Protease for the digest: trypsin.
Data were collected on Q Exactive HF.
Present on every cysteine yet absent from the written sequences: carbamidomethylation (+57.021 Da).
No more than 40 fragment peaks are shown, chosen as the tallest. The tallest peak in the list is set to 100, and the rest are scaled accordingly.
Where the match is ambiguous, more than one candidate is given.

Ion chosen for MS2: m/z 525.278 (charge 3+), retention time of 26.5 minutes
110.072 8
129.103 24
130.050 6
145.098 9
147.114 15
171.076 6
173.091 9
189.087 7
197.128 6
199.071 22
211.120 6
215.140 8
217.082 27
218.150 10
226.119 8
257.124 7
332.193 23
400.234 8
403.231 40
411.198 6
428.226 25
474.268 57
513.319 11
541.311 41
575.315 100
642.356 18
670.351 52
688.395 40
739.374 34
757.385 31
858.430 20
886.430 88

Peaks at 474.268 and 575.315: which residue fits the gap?
The distance between the peaks is 101.047, which fits the residue mass of threonine (T), 101.048.

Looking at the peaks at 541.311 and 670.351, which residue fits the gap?
Observed difference: 129.040. Matching residue: glutamate (E). Residue mass: 129.043.

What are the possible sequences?
AREALESELTAANAK
P(correct): 99%

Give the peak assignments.
- 129.103: y1-H2O
- 145.098: TA-CO internal
- 147.114: y1
- 173.091: TA internal
- 189.087: ES-CO internal
- 197.128: LT-H2O internal
- 199.071: ES-H2O internal
- 211.120: b2-NH3
- 215.140: LT internal
- 217.082: ES internal
- 218.150: y2
- 257.124: AAN internal
- 332.193: y3
- 400.234: a4
- 403.231: y4
- 411.198: b4-NH3
- 428.226: b4
- 474.268: y5
- 513.319: a5
- 541.311: b5
- 575.315: y6
- 642.356: a6
- 670.351: b6
- 688.395: y7
- 739.374: b7-H2O
- 757.385: b7
- 858.430: a8
- 886.430: b8

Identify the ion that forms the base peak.
The peak at m/z 575.315 is the ion y6, which here means the last 6 residues (TAANAK), charge 1+.

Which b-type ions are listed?
b4, b5, b6, b7 and b8.

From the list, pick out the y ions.
y1, y2, y3, y4, y5, y6 and y7.

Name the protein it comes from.
Cell division initiation protein (MLI01_26730, A0A4Y4B7L8, Microbacterium maritypicum), residues 101 to 115 (not unique: other genes encoding it, 3).